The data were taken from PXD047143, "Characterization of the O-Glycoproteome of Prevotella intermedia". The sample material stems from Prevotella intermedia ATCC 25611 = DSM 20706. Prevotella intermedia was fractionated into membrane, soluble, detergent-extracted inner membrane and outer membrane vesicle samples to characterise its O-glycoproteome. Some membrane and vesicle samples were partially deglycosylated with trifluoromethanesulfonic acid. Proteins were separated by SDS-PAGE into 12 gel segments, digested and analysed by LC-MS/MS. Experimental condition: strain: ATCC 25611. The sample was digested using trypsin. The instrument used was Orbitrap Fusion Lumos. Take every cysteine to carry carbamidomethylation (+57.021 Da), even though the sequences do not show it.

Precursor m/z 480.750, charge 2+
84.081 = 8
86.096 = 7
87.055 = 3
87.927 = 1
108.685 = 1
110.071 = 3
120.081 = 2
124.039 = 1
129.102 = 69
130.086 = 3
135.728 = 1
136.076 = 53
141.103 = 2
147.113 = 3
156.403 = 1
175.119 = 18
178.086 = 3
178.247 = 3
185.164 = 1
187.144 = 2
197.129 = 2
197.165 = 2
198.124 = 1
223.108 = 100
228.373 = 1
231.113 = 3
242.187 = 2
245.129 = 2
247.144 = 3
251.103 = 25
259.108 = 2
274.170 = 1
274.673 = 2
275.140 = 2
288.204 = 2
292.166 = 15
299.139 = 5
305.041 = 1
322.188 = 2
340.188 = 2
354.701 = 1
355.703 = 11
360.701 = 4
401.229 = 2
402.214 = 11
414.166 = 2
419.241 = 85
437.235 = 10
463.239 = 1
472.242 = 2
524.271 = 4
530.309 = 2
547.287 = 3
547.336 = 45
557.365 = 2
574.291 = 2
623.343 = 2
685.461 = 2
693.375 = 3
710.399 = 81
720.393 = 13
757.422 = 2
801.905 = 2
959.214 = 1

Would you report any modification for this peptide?
No, nothing to report.

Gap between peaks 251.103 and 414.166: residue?
Between the peaks lies a gap of 163.063, matching tyrosine (Y), for which the residue mass is 163.063.

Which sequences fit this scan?
1. SYYKPFR (secure, 99%)

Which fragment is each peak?
223.108 = a2; 419.241 = y3; 710.399 = y5; 136.076 = immonium Y; 547.336 = y4; 251.103 = b2; 175.119 = y1; 292.166 = internal YK; 402.214 = y3-NH3; 355.703 = y5++; 437.235 = y6++; 84.081 = immonium K-NH3; 693.375 = y5-NH3; 530.309 = y4-NH3; 245.129 = internal PF; 120.081 = immonium F; 322.188 = y2; 401.229 = y3-H2O; 472.242 = precursor-NH3++; 414.166 = b3; 274.170 = y4++

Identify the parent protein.
Haloacid dehalogenase (CUC04_05630, A0A2G9IGN4), residues 190 to 196; it is shared, with other genes numbering 13.